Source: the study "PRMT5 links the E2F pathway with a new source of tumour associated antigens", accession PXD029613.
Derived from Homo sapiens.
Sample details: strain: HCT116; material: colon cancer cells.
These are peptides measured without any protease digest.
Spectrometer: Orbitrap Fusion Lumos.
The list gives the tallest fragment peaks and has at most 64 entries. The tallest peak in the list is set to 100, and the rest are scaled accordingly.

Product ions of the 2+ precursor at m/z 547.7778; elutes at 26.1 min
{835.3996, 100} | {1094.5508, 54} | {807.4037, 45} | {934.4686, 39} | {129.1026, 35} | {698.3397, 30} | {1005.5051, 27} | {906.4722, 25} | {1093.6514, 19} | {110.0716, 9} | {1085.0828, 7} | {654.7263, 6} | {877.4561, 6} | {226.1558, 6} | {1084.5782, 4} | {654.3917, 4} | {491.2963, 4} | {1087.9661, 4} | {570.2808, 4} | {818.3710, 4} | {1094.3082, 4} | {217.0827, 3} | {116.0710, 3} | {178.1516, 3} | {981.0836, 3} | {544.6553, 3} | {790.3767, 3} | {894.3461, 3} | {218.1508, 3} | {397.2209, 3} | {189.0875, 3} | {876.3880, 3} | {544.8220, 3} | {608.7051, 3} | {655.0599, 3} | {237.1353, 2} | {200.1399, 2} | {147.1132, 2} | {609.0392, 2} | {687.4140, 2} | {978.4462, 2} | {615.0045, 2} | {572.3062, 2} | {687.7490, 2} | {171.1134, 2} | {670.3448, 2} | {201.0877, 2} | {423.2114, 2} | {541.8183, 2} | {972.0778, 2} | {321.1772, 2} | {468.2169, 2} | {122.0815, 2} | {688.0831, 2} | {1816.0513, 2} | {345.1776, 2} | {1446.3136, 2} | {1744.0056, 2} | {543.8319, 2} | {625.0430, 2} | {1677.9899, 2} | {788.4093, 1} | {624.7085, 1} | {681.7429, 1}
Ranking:
- REHFQHVAA	almost certain
Elemental formula: C48H71N17O13
Calculated mass: 1093.5417 Da
Intensity explained: 66%
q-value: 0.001
Observed mass: 1093.541 Da
Peaks accounted for: 397.2209 is y4 | 423.2114 is b3 | 570.2808 is b4 | 698.3397 is b5 | 835.3996 is b6 | 934.4686 is b7 | 1005.5051 is b8 | 818.3710 is b6-NH3 | 670.3448 is a5 | 807.4037 is a6 | 906.4722 is a7 | 1094.5508 is precursor | 171.1134 is int VA | 237.1353 is int HV | 110.0716 is imm H